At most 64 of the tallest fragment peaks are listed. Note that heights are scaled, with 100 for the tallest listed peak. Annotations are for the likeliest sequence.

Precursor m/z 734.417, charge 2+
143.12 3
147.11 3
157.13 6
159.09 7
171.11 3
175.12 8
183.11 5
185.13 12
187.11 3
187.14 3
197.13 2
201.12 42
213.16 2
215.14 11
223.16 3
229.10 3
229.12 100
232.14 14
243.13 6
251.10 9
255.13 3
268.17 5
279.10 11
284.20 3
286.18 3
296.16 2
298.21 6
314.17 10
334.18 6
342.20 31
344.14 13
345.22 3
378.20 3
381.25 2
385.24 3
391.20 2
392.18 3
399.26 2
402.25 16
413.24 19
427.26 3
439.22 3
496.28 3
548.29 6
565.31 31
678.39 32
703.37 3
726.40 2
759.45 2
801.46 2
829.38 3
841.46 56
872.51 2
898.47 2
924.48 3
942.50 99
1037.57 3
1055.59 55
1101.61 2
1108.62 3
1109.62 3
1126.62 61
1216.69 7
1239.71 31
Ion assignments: 175.12 is y1 +R, 232.14 is y2 +G, 345.22 is y3 +I, 402.25 is y4 +G, 565.31 is y5 +Y, 678.39 is y6 +I, 841.46 is y7 +Y, 942.50 is y8 +T, 1055.59 is y9 +L, 1126.62 is y10 +A, 1239.71 is y11 +I, 229.12 is b2 +VE, 342.20 is b3 +I, 413.24 is b4 +A, 548.29 is y5-NH3, 1037.57 is y9-H2O, 1108.62 is y10-H2O, 201.12 is a2, 385.24 is a4, 143.12 is int. GI-CO, 157.13 is int. IA-CO, 171.11 is int. GI, 185.13 is int. IA, 187.14 is int. LT-CO, 197.13 is int. LT-H2O, 215.14 is int. LT, 243.13 is int. EI, 268.17 is int. ALT-H2O, 286.18 is int. ALT, 296.16 is int. EIA-H2O, 298.21 is int. IAL, 314.17 is int. EIA, 334.18 is int. IYG, 378.20 is int. LTY, 391.20 is int. YGIG, 399.26 is int. IALT, 427.26 is int. EIAL, 1109.62 is y10-H2O 13C
Best candidate: VEIALTYIYGIGR
Conf.: 0.99
Other candidates: none in contention
PTMs: none | Elemental formula: C69H110N16O19 | Monoisotopic mass: 1466.8133 Da | Intensity explained: 87% | Backbone bonds with an ion: 11 of 12 | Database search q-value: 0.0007 | Protein: Small ribosomal subunit protein uS13 (rpsM, Q6MJ33) | Protein positions: 15-27 | Species: Bdellovibrio bacteriovorus | Observed mass: 1466.819 Da

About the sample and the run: Recorded for this sample: organism: Bdellovibrio bacteriovorus; material: cells; extract: whole cell extract; method: Q Exactive, HCD, 120 min gradient. Digestion: trypsin. Ion dissociation was performed by HCD.